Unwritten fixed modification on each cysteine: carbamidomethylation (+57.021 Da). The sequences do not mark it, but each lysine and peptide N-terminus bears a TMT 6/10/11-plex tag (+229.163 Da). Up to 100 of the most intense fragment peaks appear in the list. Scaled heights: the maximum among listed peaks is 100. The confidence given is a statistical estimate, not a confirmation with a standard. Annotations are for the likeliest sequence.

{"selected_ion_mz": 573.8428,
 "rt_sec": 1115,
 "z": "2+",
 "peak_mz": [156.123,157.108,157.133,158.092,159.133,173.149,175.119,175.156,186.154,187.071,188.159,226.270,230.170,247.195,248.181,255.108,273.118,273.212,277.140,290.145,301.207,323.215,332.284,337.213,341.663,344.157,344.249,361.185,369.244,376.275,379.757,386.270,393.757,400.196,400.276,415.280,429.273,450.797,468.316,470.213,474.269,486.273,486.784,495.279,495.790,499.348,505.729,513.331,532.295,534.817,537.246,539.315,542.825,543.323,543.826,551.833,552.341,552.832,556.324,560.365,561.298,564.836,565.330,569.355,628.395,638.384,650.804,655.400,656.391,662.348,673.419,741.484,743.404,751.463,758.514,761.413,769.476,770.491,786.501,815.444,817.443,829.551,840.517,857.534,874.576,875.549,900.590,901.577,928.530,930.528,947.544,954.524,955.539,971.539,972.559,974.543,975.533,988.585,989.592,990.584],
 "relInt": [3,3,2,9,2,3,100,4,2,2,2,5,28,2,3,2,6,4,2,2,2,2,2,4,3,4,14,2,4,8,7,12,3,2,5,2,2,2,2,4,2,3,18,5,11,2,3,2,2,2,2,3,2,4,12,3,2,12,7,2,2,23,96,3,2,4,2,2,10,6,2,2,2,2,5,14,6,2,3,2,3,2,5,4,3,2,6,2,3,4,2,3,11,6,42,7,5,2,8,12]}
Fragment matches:
mz,ion
157.108,y1-H2O
158.092,y1-NH3
175.119,y1
187.071,internal AD
230.170,cleaved tag
273.118,y2-NH3
290.145,y2
337.213,b4(2+)
344.157,y3-NH3
361.185,y3
386.270,b1
393.757,b5(2+)
429.273,b6(2+)
468.316,b2-NH3
474.269,y4
486.784,b7(2+)
561.298,y5
564.836,p-H2O(2+)
565.330,p-NH3(2+)
569.355,b3-NH3
656.391,b4-NH3
662.348,y6
673.419,b4
743.404,y7-H2O
761.413,y7
769.476,b5-NH3
786.501,b5
840.517,b6-NH3
857.534,b6
955.539,b7-NH3
972.559,b7
Suggested sequence: RVTSIADR (high)
Matched intensity: 62%
Residues whose order the peaks leave open: none

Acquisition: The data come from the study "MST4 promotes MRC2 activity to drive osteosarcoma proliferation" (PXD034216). Organism(s): Homo sapiens. Conditions of this sample: strain: SaOS-2; material: osteosarcoma cells; tmt mix: MST4 overexpression and empty vector control, three replicates each. The protease used was trypsin. Measured on Orbitrap Fusion (HCD).